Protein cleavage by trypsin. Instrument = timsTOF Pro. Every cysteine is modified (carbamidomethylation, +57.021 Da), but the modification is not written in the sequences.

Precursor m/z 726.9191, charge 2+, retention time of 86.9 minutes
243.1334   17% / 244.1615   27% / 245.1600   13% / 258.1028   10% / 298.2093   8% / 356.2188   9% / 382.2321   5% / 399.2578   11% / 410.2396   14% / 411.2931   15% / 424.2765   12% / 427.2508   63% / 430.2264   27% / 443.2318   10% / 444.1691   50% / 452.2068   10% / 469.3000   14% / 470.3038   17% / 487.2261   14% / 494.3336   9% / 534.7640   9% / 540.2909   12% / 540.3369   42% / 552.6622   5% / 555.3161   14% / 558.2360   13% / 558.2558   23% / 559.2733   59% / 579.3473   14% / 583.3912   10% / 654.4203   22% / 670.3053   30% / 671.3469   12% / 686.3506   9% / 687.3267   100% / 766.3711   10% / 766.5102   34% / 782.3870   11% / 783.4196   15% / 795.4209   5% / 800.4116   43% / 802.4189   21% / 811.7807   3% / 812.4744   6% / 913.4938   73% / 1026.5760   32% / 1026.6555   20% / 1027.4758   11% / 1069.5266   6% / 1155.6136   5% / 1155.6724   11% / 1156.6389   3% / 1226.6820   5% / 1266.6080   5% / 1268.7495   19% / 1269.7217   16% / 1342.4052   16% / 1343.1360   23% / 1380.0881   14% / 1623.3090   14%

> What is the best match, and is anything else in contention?
  AIIELLLQEADPK - firm, 99%

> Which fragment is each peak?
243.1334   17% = int IE / 244.1615   27% = y2 / 245.1600   13% = n/a / 258.1028   10% = n/a / 298.2093   8% = b3 / 356.2188   9% = int IIE / 382.2321   5% = n/a / 399.2578   11% = a4 / 410.2396   14% = n/a / 411.2931   15% = n/a / 424.2765   12% = n/a / 427.2508   63% = b4 / 430.2264   27% = y4 / 443.2318   10% = n/a / 444.1691   50% = int QEAD / 452.2068   10% = n/a / 469.3000   14% = int IIEL / 470.3038   17% = n/a / 487.2261   14% = n/a / 494.3336   9% = n/a / 534.7640   9% = n/a / 540.2909   12% = n/a / 540.3369   42% = b5 / 552.6622   5% = n/a / 555.3161   14% = n/a / 558.2360   13% = n/a / 558.2558   23% = n/a / 559.2733   59% = y5 / 579.3473   14% = n/a / 583.3912   10% = n/a / 654.4203   22% = n/a / 670.3053   30% = y6-NH3 / 671.3469   12% = n/a / 686.3506   9% = n/a / 687.3267   100% = y6 / 766.3711   10% = n/a / 766.5102   34% = b7 / 782.3870   11% = y7-H2O / 783.4196   15% = n/a / 795.4209   5% = n/a / 800.4116   43% = y7 / 802.4189   21% = n/a / 811.7807   3% = n/a / 812.4744   6% = n/a / 913.4938   73% = y8 / 1026.5760   32% = y9 / 1026.6555   20% = n/a / 1027.4758   11% = n/a / 1069.5266   6% = n/a / 1155.6136   5% = y10 / 1155.6724   11% = n/a / 1156.6389   3% = n/a / 1226.6820   5% = n/a / 1266.6080   5% = n/a / 1268.7495   19% = n/a / 1269.7217   16% = n/a / 1342.4052   16% = n/a / 1343.1360   23% = n/a / 1380.0881   14% = n/a / 1623.3090   14% = n/a

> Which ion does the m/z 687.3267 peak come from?
m/z: 687.3267 | Ion: y6 | Description: the last 6 residues (QEADPK), charge 1+

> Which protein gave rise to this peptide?
Prosaposin isoform X1 (psap, A0ABM3DHH9, Salmo salar), residues 374 to 386; the same sequence is also encoded elsewhere (other genes: 2).

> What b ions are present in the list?
b3, b4, b5 and b7.